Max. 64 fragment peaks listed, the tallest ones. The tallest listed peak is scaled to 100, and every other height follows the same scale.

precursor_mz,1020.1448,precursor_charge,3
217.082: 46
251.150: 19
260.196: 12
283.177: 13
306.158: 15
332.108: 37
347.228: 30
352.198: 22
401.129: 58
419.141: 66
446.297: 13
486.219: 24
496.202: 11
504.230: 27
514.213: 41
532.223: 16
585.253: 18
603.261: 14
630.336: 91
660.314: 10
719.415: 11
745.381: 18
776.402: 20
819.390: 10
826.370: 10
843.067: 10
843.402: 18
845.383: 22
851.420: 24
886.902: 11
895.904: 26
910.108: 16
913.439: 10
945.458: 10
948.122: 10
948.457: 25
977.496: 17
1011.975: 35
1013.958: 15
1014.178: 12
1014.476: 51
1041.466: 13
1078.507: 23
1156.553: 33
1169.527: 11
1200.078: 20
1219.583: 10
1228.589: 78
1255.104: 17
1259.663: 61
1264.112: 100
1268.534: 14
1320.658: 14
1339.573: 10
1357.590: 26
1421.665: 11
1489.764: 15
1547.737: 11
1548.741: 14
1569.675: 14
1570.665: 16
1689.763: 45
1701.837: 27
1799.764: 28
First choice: SEDSIAGSGVEHSTPDTEPGKEESWVSIK
Confidence: almost certain, 99%
PTMs: none; Chemical formula: C129H200N34O52; Calculated monoisotopic mass: 3057.4051 Da; Precursor mass error: +2.4 ppm; Precursor neutral mass: 3057.413 Da
Matched peaks:
217.082 → b2
260.196 → y2
283.177 → internal-PGK
332.108 → b3
347.228 → y3
401.129 → b4-H2O
419.141 → b4
446.297 → y4
504.230 → a5
514.213 → b5-H2O
532.223 → b5
585.253 → b12++
603.261 → b6
630.336 → y11++
719.415 → y6
745.381 → y13++
851.420 → y15++
945.458 → y17++
948.122 → y27+++
948.457 → y27+++ isotope
977.496 → y8
1014.476 → precursor-NH3+++
1041.466 → b21++
1078.507 → y19++
1156.553 → y21++
1200.078 → y22++
1219.583 → y23-H2O++
1228.589 → y23++
1255.104 → y24-H2O++
1259.663 → y11
1264.112 → y24++
1320.658 → y25++
1339.573 → b14-H2O
1357.590 → b14
1421.665 → y27++
1489.764 → y13
1569.675 → b16
1570.665 → b16 isotope
1701.837 → y15
1799.764 → b18

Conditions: Organisms in this study: Homo sapiens and Mus musculus. Proteolysis was carried out with trypsin. Run on Q Exactive.